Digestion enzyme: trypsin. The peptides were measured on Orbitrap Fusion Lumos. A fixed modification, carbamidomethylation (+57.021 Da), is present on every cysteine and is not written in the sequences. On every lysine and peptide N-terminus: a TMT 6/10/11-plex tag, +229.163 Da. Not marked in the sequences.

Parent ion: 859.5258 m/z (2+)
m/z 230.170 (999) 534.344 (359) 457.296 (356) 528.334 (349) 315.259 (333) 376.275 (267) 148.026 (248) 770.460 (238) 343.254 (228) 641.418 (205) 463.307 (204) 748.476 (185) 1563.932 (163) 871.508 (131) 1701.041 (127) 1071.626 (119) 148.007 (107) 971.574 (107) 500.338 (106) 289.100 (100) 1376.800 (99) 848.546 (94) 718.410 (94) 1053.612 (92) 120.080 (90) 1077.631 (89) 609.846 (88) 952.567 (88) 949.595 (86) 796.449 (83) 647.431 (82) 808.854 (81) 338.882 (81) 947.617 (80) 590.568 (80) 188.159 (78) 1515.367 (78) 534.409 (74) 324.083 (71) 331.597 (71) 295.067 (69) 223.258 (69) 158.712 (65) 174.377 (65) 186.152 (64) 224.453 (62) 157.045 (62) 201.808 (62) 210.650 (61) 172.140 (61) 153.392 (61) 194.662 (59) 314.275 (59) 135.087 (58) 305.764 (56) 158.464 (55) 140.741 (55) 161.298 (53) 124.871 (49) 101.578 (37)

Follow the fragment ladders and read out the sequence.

A neutral mass of 1717.037 Da follows from the precursor at m/z 859.5258 with charge 2+.

y series | from C-terminus | start H2O + H+ (19.018):
y1 376.275: +357.257 = K(+229.16)
y2 463.307: +87.032 = S
y3 534.344: +71.037 = A
y4 647.431: +113.087 = L/I
y5 748.476: +101.045 = T
y? 1077.631: +329.155 = a gap (residues unknown)
Remaining mass between the last y ion and MH+: 640.41 = a gap (residues unknown)

b ions read from the N-terminal end; the starting point is a proton (1.007):
b1 343.254: +342.247 = L/I with the terminal +229.16
b2 457.296: +114.042 = N
b3 528.334: +71.038 = A
b4 641.418: +113.084 = L/I
b5 770.460: +129.042 = E
b6 871.508: +101.048 = T
b8 1071.626: +200.118 = maybe L/I + S, or T + V; order not shown

Given the precursor mass, the b ion at 871.508 and the y ion at 748.476 break bonds that are 99.07 apart: V

Spectrum assigned to INALETVTIASK (calc. 1717.039 Da). The ladders do not distinguish L from I.

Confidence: 0.99
Peaks accounted for: y1 +K 376.275, y2 +S 463.307, y3 +A 534.344, y4 +I 647.431, y5 +T 748.476, y8 +ETV 1077.631, b1 +I 343.254, b2 +N 457.296, b3 +A 528.334, b4 +L 641.418, b5 +E 770.460, b6 +T 871.508, b8 +VT 1071.626, b7-H2O 952.567, b8-H2O 1053.612, a1 315.259, a3 500.338, whole tag 230.170